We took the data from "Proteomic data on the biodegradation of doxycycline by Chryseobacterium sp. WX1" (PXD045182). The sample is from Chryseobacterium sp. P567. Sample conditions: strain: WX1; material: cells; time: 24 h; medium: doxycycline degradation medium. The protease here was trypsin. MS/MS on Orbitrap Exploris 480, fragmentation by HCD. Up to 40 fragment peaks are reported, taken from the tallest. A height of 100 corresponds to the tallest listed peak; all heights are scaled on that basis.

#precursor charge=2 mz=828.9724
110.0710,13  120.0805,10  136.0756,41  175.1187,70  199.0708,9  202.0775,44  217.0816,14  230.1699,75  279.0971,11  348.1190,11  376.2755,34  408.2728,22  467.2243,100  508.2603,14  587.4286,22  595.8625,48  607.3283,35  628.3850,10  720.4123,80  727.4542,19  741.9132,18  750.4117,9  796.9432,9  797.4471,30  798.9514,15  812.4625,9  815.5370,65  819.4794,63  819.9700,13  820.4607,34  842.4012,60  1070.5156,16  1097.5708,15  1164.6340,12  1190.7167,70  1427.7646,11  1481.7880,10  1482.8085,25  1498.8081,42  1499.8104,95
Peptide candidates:
* (tmt)-K(tmt)LDIFDYER | probable, 95%
PTMs: a TMT 6/10/11-plex tag on the N-terminus and a TMT 6/10/11-plex tag on K1
Monoisotopic mass: 1655.9289 Da
Mass error: +0.8 ppm
Matched intensity: 52%
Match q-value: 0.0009
Neutral mass: 1655.930 Da
Order not fixed by the main ion series: L2-D3, I4-D6, Y7-E8
Identified fragments: y1 +R at 175.1187; y3 +YE at 467.2243; y6 +IFD at 842.4012; y8 +LD at 1070.5156; b1 +(tmt)-K(tmt) at 587.4286; b3 +LD at 815.5370; b6 +IFD at 1190.7167; b6^2 at 595.8625; b8 +YE at 1482.8085; b8^2 at 741.9132; precursor-18^2 at 819.9700; precursor-17^2 at 820.4607; DY internal at 279.0971; imm(F) at 120.0805; imm(Y) at 136.0756; intact tag at 230.1699